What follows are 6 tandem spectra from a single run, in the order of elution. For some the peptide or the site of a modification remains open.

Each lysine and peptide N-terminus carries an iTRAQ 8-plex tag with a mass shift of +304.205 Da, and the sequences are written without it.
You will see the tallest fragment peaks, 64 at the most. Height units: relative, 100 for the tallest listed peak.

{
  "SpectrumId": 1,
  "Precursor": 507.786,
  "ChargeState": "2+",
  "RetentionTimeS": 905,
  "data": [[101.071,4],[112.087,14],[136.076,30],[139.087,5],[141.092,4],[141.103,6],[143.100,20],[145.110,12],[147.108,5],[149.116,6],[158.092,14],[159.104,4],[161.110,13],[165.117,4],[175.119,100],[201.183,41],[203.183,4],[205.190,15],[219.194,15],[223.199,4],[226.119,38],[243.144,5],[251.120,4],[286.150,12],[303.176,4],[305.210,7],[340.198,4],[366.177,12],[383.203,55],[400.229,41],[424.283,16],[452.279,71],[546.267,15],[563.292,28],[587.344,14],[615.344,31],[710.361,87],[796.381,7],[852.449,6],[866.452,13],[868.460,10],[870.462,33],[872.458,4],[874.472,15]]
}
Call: unknown

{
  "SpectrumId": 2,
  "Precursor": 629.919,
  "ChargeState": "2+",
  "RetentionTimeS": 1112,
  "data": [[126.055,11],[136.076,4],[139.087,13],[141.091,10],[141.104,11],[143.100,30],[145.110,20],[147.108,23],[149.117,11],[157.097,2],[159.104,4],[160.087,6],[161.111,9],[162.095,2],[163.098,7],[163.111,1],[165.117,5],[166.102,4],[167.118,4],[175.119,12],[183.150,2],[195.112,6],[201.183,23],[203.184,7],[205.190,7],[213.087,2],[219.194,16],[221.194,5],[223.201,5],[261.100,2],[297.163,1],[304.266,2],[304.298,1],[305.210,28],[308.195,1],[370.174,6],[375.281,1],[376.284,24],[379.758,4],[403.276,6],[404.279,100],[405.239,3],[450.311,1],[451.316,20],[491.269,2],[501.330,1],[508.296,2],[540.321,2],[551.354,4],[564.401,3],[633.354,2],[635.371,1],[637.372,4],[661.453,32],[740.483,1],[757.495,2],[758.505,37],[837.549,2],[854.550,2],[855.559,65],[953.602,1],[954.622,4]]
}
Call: not identified

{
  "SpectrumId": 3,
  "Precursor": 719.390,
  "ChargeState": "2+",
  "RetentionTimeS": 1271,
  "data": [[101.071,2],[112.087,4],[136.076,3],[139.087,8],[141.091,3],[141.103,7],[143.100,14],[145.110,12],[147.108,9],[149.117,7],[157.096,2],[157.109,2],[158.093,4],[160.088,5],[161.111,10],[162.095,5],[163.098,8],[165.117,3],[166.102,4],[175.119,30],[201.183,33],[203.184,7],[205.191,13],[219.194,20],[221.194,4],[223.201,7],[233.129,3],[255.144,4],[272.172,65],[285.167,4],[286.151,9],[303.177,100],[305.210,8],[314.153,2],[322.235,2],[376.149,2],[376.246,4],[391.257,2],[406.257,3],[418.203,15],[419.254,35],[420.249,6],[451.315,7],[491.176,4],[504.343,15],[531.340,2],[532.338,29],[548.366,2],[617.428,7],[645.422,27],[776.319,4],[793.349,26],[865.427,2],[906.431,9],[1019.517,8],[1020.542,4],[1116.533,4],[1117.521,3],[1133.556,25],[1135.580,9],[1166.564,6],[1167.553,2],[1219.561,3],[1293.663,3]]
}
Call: unassigned

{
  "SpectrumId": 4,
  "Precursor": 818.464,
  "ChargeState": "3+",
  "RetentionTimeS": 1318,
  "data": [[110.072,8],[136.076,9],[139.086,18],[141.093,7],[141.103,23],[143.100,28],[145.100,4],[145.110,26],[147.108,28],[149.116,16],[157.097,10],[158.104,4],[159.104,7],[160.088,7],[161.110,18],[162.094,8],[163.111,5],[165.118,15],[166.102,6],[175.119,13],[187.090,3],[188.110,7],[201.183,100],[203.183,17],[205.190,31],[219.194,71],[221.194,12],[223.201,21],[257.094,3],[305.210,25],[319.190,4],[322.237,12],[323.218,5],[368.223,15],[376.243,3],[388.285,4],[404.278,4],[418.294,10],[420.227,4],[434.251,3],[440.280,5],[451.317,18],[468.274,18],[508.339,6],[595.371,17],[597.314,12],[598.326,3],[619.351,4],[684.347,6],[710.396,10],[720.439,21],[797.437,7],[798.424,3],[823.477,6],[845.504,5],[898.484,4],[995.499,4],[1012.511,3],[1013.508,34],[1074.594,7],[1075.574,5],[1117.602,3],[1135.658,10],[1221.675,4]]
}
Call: no peptide assigned

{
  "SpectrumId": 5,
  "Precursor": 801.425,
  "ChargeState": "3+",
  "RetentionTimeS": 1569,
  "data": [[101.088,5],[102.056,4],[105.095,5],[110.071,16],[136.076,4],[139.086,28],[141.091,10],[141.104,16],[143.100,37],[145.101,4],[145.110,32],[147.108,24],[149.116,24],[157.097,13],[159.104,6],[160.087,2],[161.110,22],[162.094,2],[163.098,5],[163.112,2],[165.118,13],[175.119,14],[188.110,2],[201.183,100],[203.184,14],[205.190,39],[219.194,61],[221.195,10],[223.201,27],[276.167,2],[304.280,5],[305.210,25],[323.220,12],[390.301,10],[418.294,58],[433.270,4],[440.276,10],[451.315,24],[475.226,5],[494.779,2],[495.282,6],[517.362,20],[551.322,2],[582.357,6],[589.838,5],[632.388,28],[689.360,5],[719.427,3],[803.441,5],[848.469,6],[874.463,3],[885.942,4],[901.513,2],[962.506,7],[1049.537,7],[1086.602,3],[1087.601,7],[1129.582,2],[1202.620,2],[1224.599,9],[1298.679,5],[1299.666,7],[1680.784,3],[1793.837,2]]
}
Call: unassigned

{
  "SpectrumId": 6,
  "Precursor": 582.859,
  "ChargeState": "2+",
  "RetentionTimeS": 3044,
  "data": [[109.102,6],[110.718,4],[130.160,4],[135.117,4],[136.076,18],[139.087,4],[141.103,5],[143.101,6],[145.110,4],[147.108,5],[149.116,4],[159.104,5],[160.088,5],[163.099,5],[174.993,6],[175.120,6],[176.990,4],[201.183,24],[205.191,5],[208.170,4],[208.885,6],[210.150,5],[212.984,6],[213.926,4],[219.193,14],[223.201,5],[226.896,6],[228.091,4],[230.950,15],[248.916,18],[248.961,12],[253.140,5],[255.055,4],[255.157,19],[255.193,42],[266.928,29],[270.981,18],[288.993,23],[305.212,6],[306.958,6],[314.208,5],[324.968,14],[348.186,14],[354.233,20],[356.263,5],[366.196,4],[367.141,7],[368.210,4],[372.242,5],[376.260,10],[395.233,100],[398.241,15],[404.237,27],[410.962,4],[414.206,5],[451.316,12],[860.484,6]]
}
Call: no confident match

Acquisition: Material from Acanthochromis polyacanthus was analysed. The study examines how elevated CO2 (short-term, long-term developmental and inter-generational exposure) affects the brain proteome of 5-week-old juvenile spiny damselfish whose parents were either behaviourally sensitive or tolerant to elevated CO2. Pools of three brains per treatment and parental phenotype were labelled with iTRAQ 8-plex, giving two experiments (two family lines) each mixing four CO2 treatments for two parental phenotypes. Recorded for this sample: material: whole brain; time: juvenile, 5 weeks old; extract: protein, tryptic peptides, SCX fractionated; mixed channels: control and elevated CO2 (short-term, long-term, inter-generational) for sensitive and tolerant parental phenotypes. The peptides result from digestion with trypsin. Analysis was carried out on Q Exactive HF.